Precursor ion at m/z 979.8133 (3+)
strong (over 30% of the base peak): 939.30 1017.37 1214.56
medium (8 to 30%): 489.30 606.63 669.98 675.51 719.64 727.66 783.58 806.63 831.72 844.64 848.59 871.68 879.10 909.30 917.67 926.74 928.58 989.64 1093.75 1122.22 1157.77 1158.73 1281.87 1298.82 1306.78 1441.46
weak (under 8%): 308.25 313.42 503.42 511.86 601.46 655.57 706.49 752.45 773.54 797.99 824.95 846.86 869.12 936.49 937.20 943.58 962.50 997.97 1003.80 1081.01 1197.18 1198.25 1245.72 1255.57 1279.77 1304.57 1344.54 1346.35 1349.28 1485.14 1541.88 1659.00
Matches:
#1 TSHGQLAGSGEGYGAEHAFHVALDKLER | 0.90
PTMs: none
Mass error: +0.5 ppm
Cleavages seen: 13 of 27
Observed mass: 2936.418 Da
Fragment ions:
  308.25 b_3-H2O+
  675.51 y_18-H2O+++
  752.45 b_8+
  773.54 y_6+
  844.64 y_7+
  871.68 y_25+++
  879.10 b_26+++
  928.58 y_16++
  943.58 y_8+
  997.97 b_20++
  1093.75 y_20++
  1122.22 y_21++
  1157.77 y_22++
  1197.18 b_24++
  1214.56 y_23++
  1245.72 b_13+
  1298.82 y_11+
  1306.78 y_25++

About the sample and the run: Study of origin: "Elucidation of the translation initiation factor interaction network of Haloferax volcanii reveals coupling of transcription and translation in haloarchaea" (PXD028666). The sample comes from Haloferax volcanii. Sample details: material: cytoplasmic extract, nickel affinity eluate; extract: His6-tag co-affinity isolation, tryptic digest. The digest was prepared with trypsin. For these measurements the instrument was LTQ Orbitrap Velos and fragmentation was done by CID. Fragment m/z values are accurate only to about 0.5.